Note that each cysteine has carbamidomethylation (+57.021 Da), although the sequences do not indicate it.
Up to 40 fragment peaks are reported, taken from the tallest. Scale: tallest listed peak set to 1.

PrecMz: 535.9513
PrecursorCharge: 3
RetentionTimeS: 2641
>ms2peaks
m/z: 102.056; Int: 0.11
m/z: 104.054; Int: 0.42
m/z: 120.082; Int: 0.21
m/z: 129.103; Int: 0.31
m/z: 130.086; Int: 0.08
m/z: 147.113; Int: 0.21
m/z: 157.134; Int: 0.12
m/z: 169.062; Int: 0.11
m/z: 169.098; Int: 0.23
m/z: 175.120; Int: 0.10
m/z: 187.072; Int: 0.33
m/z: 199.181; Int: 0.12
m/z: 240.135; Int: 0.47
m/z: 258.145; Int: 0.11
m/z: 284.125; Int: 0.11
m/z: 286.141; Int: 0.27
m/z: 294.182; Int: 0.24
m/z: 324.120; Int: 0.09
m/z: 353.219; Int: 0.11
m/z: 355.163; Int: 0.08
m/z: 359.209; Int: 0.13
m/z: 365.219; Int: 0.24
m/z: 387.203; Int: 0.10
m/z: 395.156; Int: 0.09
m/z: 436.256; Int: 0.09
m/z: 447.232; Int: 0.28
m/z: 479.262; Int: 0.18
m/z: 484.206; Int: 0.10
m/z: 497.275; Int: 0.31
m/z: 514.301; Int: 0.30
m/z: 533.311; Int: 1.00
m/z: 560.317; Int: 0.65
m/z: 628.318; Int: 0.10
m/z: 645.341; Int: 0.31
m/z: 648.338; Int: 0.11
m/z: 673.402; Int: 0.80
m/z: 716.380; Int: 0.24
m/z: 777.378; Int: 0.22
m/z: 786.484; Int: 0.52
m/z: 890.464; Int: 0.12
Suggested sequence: KALSNMAIEDPAAFK - firm
Modifications: none; Calculated mass: 1604.8232 Da; Share of listed intensity explained: 58%; Cleavages seen: 10 of 14; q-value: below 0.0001; Observed mass: 1604.832 Da
Fragment annotation: {"533.311": "y5", "240.135": "PAA internal", "104.054": "M immonium", "645.341": "b6", "497.275": "b5-NH3", "129.103": "y1-H2O", "514.301": "b5", "294.182": "y2", "716.380": "b7", "365.219": "y3", "169.098": "PA internal", "777.378": "y7", "147.113": "y1", "120.082": "F immonium", "890.464": "y8", "648.338": "y6", "102.056": "E immonium", "284.125": "DPA internal", "387.203": "PAAF internal", "628.318": "b6-NH3", "436.256": "y4", "355.163": "DPAA internal", "130.086": "y1-NH3"}
Looks chimeric with: EGVILINTGR [z=2] - y1 175.120, b2 187.072, b3 286.141, y4 447.232, y5 560.317, y6 673.402, y7 786.484

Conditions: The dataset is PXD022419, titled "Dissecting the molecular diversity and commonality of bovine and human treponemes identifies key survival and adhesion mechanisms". The sample: material: cell pellet. Cleavage enzyme: trypsin. Acquisition was done on Q Exactive.